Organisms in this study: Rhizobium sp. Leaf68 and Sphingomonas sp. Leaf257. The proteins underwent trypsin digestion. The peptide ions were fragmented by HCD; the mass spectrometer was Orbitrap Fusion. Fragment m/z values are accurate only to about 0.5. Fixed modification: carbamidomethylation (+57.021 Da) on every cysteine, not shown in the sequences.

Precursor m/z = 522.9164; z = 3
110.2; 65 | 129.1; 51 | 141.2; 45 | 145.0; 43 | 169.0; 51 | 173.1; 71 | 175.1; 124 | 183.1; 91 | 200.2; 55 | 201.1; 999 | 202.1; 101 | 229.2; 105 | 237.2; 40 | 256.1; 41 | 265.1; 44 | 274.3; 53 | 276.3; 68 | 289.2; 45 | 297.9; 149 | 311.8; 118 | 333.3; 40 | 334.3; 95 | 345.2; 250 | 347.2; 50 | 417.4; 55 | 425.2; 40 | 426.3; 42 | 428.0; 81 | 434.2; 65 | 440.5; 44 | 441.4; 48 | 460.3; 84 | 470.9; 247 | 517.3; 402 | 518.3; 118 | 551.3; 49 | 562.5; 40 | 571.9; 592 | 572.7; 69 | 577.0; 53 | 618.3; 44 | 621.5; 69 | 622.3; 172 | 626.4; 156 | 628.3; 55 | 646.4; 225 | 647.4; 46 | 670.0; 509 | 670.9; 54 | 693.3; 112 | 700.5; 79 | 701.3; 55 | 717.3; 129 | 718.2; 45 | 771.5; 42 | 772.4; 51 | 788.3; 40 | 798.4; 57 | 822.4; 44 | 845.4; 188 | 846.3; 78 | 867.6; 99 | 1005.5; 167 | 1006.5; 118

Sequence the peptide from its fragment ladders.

Neutral mass 1565.727 Da (precursor m/z 522.9164, 3+).

y ladder, read from the C-terminal end, beginning with water plus a proton (19.018):
y1 175.1: +156.1 = R
y2 274.3: +99.2 = V
y3 345.2: +70.9 = A
y4 460.3: +115.1 = D
y5 517.3: +57.0 = G
y6 646.4: +129.1 = E
y7 717.3: +70.9 = A
y8 788.3: +71.0 = A
y9 845.4: +57.1 = G
y10 1005.5: +160.1 = C(+57.02)
Subtracting the last y ion from MH+: 561.2 = a gap that this step does not resolve

b ladder (N-terminus first), start = proton (1.007):
b2 229.2: +228.2 = a mass that would fit D + L/I, or E + V, or M + P, or N + N
b4 425.2: +196.0 = a mass that would fit P + V

Between the cleavages of b 425.2 and y 1005.5, by the precursor mass: 137.0 = H

Together the steps give <gap 228.2><gap 196.0>HCGAAEGDAVR, with each open stretch written as its mass.

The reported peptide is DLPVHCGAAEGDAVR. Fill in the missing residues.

The gap of 228.2 is DL, calculated 228.111.
The gap of 196.0 is PV, calculated 196.121.
The whole peptide comes to 1565.726 Da, against 1565.727 measured.

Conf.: 0.99
Peak assignments:
m/z 175.1: y1 +R
m/z 274.3: y2 +V
m/z 345.2: y3 +A
m/z 460.3: y4 +D
m/z 517.3: y5 +G
m/z 646.4: y6 +E
m/z 717.3: y7 +A
m/z 788.3: y8 +A
m/z 845.4: y9 +G
m/z 1005.5: y10 +C
m/z 571.9: y11 2+ +H
m/z 621.5: y12 2+ +V
m/z 670.0: y13 2+ +P
m/z 229.2: b2 +DL
m/z 425.2: b4 +PV
m/z 628.3: y6-H2O
m/z 201.1: a2
m/z 110.2: Imm-H
m/z 518.3: y5 isotope
m/z 718.2: y7 isotope
m/z 846.3: y9 isotope
m/z 1006.5: y10 isotope